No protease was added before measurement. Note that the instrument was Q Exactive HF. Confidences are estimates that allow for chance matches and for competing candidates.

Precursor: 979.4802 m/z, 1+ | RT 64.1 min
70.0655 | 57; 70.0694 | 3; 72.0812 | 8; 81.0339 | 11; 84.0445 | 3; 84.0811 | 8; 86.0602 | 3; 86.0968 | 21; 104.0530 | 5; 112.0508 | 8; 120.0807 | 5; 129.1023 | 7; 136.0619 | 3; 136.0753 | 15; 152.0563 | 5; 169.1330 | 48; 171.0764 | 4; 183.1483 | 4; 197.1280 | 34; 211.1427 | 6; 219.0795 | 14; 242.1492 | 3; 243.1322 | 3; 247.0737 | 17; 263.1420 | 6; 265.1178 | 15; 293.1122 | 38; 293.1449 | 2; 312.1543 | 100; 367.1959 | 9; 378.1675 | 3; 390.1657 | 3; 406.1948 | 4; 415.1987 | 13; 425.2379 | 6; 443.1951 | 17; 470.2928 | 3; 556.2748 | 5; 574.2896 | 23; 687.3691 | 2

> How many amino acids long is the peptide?
8 residues long.

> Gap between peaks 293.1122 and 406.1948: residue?
For a gap of 113.0826, the match is leucine or isoleucine (L/I), with residue mass 113.0841.

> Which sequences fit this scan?
YEIPVDML (probable)

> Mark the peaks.
immonium P (70.0655) | immonium V (72.0812) | immonium E-H2O (84.0445) | immonium L/I (86.0968) | immonium M (104.0530) | immonium Y (136.0753) | y2 (263.1420) | a2 (265.1178) | b2 (293.1122) | internal-PVD (312.1543) | y3 (378.1675) | b3 (406.1948) | internal-IPVD (425.2379) | internal-PVDM (443.1951) | y5-H2O (556.2748) | y5 (574.2896) | y6 (687.3691)